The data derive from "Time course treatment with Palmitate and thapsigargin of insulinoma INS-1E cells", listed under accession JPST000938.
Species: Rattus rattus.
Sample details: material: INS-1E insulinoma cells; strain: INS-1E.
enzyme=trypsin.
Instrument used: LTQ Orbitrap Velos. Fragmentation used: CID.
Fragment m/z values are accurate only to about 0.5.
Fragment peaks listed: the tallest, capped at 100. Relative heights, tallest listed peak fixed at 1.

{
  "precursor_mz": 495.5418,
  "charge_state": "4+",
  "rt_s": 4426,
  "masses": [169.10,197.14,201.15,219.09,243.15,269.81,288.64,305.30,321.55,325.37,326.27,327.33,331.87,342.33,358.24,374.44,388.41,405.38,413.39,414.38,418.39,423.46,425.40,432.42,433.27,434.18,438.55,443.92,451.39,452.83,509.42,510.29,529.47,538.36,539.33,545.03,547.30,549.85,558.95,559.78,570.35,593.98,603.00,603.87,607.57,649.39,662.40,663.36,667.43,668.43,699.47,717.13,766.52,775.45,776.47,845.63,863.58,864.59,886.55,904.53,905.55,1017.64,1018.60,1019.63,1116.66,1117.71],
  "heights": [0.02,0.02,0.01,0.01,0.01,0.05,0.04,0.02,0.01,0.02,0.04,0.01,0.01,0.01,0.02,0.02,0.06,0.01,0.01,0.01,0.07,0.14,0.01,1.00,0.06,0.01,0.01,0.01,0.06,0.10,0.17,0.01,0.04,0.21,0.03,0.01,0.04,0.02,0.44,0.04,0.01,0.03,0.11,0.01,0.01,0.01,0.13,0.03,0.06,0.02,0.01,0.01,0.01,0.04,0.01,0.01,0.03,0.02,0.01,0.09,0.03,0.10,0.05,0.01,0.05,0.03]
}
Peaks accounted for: 451.39 y1 | 538.36 y2 | 269.81 y2++ | 667.43 y3 | 863.58 y5 | 432.42 y5++ | 603.00 y8++ | 418.39 b1 | 547.30 b2 | 662.40 b3 | 775.45 b4 | 904.53 b5 | 452.83 b5++ | 1017.64 b6 | 509.42 b6++ | 1116.66 b7 | 558.95 b7++ | 423.46 y5-H2O++ | 593.98 y8-H2O++ | 549.85 b7-H2O++ | 539.33 y2 13C | 663.36 b3 13C | 668.43 y3 13C | 776.47 b4 13C | 864.59 y5 13C | 905.55 b5 13C | 1018.60 b6 13C | 1117.71 b7 13C
Leading candidate: (itraq8)-IEDLELVPVESK(itraq8)
Match confidence: 0.99
Modified residues: an iTRAQ 8-plex tag on the N-terminus and an iTRAQ 8-plex tag on K12
Formula: C75[13C]14H151N19[15N]2O28
Calculated mass: 1978.1448 Da
Mass error: -3.4 ppm
Backbone bonds with an ion: 10 of 11
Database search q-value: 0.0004
Observed mass: 1978.138 Da
Order taken from the database: P8-V9